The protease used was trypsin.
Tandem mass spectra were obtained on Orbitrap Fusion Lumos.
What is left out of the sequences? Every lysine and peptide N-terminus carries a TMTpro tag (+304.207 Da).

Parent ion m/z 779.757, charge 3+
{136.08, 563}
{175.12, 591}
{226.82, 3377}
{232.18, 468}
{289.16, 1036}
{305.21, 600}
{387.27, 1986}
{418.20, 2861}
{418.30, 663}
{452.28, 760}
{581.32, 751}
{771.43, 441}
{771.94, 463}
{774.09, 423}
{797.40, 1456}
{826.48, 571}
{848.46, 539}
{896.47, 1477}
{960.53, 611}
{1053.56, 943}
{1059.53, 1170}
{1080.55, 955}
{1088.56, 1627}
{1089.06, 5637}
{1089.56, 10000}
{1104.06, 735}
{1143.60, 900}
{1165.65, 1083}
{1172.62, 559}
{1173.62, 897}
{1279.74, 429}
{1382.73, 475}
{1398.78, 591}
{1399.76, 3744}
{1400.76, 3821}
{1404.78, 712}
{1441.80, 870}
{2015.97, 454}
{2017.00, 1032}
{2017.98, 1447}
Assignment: FESEVYILSKDEGGR (very strong)
Modified residues: only the fixed ones; Calculated mass: 2336.2509 Da; Bond coverage: 10 of 14; Observed mass: 2336.249 Da; Order taken from the database: S3-E4, L8-D11
Interpreted peaks: 136.08 immonium Y, 175.12 y1, 289.16 y3, 305.21 tag ion, 418.20 y4, 452.28 b1, 581.32 b2, 774.09 precursor-17^3+, 797.40 b4, 896.47 b5, 960.53 b11^2+, 1053.56 b13^2+, 1059.53 b6, 1165.65 y8, 1172.62 b7, 1441.80 y10